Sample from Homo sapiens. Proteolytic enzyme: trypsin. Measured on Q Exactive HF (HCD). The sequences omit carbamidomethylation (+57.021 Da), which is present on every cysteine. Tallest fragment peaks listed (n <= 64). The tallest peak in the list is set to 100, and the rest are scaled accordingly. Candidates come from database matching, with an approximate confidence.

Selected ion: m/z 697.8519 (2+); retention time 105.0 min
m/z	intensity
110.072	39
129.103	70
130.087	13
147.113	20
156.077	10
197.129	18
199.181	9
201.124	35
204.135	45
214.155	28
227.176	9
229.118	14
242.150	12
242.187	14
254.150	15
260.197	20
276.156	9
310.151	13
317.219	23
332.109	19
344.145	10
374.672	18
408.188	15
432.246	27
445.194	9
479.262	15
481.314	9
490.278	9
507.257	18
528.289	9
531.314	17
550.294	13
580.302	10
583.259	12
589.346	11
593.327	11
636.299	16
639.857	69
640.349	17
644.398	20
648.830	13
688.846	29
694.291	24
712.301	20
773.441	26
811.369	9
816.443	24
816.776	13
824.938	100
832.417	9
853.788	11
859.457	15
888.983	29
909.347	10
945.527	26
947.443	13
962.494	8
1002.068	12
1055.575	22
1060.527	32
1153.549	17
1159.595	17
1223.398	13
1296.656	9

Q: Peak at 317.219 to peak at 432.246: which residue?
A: Measured gap 115.027 versus residue mass 115.027: a match to aspartate (D).

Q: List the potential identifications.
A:
#1 QLGGS[+79.9663]VELVDIGK, 0.99

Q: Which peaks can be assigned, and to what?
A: 129.103 (y_1-H2O); 130.087 (y_1-NH3); 147.113 (y_1); 204.135 (y_2); 214.155 (a_2); 242.150 (b_2); 317.219 (y_3); 432.246 (y_4); 528.289 (y_11-H3PO4²⁺); 531.314 (y_5); 644.398 (y_6); 688.846 (p-H2O²⁺); 773.441 (y_7); 1055.575 (y_11-H3PO4); 1153.549 (y_11)